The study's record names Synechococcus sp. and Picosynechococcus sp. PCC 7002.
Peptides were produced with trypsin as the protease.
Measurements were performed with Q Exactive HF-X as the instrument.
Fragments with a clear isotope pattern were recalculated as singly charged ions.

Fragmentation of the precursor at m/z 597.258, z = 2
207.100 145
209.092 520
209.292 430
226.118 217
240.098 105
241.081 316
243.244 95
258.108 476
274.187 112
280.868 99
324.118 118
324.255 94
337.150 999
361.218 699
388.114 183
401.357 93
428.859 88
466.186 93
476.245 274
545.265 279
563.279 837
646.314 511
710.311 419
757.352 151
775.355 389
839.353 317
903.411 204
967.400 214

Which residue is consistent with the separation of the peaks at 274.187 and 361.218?
Between the peaks lies a gap of 87.031, matching serine (S), for which the residue mass is 87.032.

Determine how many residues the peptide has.
Peptide length = 10 residues.

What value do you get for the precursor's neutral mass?
1192.501 Da, found by subtracting 1.00728 from the m/z and multiplying the difference by 2.

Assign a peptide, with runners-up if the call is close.
EPQEM[Oxidation]SDSVR [confident, 99%]

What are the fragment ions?
b2-18 209.092, internal-PQ 226.118, internal-QE-18 240.098, internal-QE 258.108, y2 274.187, b3-18 337.150, y3 361.218, y4 476.245, y5-18 545.265, y5 563.279, y6-64 646.314, y6 710.311, y7-64 775.355, y7 839.353, y8-64 903.411